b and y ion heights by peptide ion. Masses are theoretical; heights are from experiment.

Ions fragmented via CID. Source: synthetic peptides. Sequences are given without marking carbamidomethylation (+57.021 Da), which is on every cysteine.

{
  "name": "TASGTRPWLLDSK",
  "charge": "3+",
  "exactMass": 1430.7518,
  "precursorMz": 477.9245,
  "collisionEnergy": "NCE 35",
  "peak_list": [[147.113, 1, "y1"], [173.092, 7, "b2"], [175.090, 1, "y3++"], [231.632, 1, "y4++"], [234.145, 6, "y2"], [260.124, 1, "b3"], [287.651, 1, "b6++"], [288.174, 1, "y5++"], [317.146, 1, "b4"], [349.172, 1, "y3"], [381.213, 1, "y6++"], [418.193, 1, "b5"], [429.217, 1, "b8++"], [429.740, 1, "y7++"], [462.256, 1, "y4"], [485.759, 1, "b9++"], [507.790, 1, "y8++"], [542.301, 1, "b10++"], [558.314, 1, "y9++"], [574.294, 1, "b6"], [575.340, 1, "y5"], [586.825, 5, "y10++"], [599.814, 3, "b11++"], [630.341, 100, "y11++"], [643.330, 1, "b12++"], [665.859, 3, "y12++"], [671.347, 1, "b7"], [761.419, 1, "y6"], [857.426, 1, "b8"], [858.472, 1, "y7"], [970.510, 1, "b9"]]
}

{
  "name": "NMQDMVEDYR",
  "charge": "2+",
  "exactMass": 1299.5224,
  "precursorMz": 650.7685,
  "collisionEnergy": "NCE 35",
  "peak_list": [[246.091, 16, "b2"], [338.182, 41, "y2"], [341.164, 21, "y5++"], [374.149, 22, "b3"], [453.209, 22, "y3"], [464.197, 1, "y7++"], [489.176, 14, "b4"], [528.227, 24, "y8++"], [582.252, 83, "y4"], [593.747, 27, "y9++"], [620.217, 31, "b5"], [681.320, 51, "y5"], [719.285, 35, "b6"], [812.361, 28, "y6"], [848.328, 11, "b7"], [927.388, 97, "y7"], [963.355, 29, "b8"], [1055.446, 100, "y8"], [1126.418, 14, "b9"], [1186.487, 1, "y9"]]
}

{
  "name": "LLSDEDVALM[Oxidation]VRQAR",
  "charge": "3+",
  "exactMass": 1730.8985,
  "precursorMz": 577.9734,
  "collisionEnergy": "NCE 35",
  "peak_list": [[175.119, 1, "y1"], [227.175, 5, "b2"], [246.156, 1, "y2"], [265.662, 1, "y4++"], [314.207, 1, "b3"], [315.196, 1, "y5++"], [374.215, 1, "y3"], [429.234, 1, "b4"], [445.255, 1, "y7++"], [480.774, 3, "y8++"], [530.308, 2, "y9++"], [530.316, 2, "y4"], [558.277, 1, "b5"], [587.822, 3, "y10++"], [629.384, 1, "y5"], [652.343, 3, "y11++"], [673.304, 1, "b6"], [709.856, 5, "y12++"], [743.882, 1, "b13++"], [753.372, 100, "y13++"], [772.372, 1, "b7"], [809.914, 5, "y14++"], [843.409, 1, "b8"], [956.494, 1, "b9"], [1103.529, 1, "b10"]]
}

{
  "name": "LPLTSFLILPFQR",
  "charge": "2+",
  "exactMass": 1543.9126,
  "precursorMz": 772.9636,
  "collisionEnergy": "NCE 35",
  "peak_list": [[303.178, 2, "y2"], [324.228, 3, "b3"], [387.237, 1, "y6++"], [425.276, 6, "b4"], [450.246, 2, "y3"], [512.308, 7, "b5"], [517.313, 2, "y8++"], [547.299, 100, "y4"], [611.353, 1, "y10++"], [659.376, 26, "b6"], [660.383, 89, "y5"], [667.895, 4, "y11++"], [716.422, 39, "y12++"], [773.467, 1, "y6"], [885.544, 42, "b8"], [886.551, 72, "y7"], [998.628, 37, "b9"], [1033.619, 50, "y8"], [1095.681, 1, "b10"], [1120.651, 32, "y9"], [1221.699, 21, "y10"], [1242.750, 1, "b11"], [1334.783, 9, "y11"], [1370.808, 3, "b12"], [1431.836, 1, "y12"]]
}